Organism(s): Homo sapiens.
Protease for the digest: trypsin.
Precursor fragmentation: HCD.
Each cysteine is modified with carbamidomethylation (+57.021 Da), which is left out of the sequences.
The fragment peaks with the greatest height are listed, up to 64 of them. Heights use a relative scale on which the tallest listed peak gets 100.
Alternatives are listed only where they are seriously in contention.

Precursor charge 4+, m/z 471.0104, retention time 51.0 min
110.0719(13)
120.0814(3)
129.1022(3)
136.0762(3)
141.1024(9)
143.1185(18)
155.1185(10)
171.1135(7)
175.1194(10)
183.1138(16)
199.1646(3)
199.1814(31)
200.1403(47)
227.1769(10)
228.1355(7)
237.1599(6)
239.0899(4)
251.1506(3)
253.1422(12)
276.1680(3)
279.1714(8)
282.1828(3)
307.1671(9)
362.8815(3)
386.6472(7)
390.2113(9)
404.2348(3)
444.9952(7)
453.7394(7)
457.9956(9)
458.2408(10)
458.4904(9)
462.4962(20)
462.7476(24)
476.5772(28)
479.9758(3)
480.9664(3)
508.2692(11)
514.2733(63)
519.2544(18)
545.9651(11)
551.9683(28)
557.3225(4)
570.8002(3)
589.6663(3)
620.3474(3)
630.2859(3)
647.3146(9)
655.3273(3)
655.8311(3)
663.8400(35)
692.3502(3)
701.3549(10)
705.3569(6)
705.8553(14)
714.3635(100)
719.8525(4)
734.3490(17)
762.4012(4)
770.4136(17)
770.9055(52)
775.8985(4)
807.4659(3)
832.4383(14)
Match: NLLLTWRLHSQENTR
Probability correct: 99%
Molecular formula: C82H133N27O24
Error: +5.7 ppm
Intensity explained: 64%
Protein match: Platelet-derived growth factor D (PDGFD, Q9GZP0)
Protein positions: 76-90
Protein's organism: Homo sapiens
Fragment assignments:
110.07,immonium H
175.12,y1
199.18,int LL-CO
200.14,a2
227.18,int LL
228.14,b2
251.15,int LH
276.17,y2
390.21,y3
476.58,y11³⁺
514.27,y12³⁺
519.25,y4
551.97,y13³⁺
557.32,int LTWR
570.80,y9²⁺
589.67,y14³⁺
630.29,y5-NH3
647.31,y5
655.33,y10-NH3²⁺
655.83,y10-NH3²⁺ M+1
663.84,y10²⁺
705.36,y11-H2O²⁺
705.86,y11-NH3²⁺
714.36,y11²⁺
734.35,y6
770.91,y12²⁺